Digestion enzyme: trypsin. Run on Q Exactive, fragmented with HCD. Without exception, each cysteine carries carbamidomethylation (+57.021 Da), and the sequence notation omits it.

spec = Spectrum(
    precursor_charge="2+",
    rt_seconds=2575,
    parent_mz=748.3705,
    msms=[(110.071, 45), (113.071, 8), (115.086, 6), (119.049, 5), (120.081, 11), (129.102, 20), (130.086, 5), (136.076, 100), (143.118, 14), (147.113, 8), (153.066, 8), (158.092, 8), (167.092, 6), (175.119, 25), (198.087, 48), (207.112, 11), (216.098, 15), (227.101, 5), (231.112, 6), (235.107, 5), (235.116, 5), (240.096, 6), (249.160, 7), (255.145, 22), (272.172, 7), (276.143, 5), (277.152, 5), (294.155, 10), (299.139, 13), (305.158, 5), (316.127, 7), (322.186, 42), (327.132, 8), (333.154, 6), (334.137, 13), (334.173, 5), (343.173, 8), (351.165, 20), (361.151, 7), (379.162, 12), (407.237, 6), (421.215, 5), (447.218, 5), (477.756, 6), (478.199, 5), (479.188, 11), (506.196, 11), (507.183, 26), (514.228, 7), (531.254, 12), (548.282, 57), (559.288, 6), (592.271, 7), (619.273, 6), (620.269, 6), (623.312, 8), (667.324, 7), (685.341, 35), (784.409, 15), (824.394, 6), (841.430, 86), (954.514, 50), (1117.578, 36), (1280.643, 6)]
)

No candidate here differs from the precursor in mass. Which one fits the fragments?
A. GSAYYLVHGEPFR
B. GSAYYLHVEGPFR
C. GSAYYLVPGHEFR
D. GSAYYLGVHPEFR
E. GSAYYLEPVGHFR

GSAYYLGVHPEFR, choice D.

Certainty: very high, 99%
Peak labels: immonium Y = 136.076, y7 = 841.430, y4 = 548.282, y8 = 954.514, b3-H2O = 198.087, immonium H = 110.071, y2 = 322.186, y9 = 1117.578, y5 = 685.341, y1 = 175.119, a4 = 351.165, b3 = 216.098, y6 = 784.409, YY-CO internal = 299.139, y4-NH3 = 531.254, b4 = 379.162, immonium F = 120.081, AY-CO internal = 207.112, GVH internal = 294.155, y1-NH3 = 158.092, YY internal = 327.132, b4-H2O = 361.151, YL-CO internal = 249.160, y5-H2O = 667.324, y10 = 1280.643, LGVH internal = 407.237, y8(2+) = 477.756, y9(2+) = 559.288, PE internal = 227.101, y2-NH3 = 305.158, AY internal = 235.107, YLG internal = 334.173, YL internal = 277.152, y7(2+) = 421.215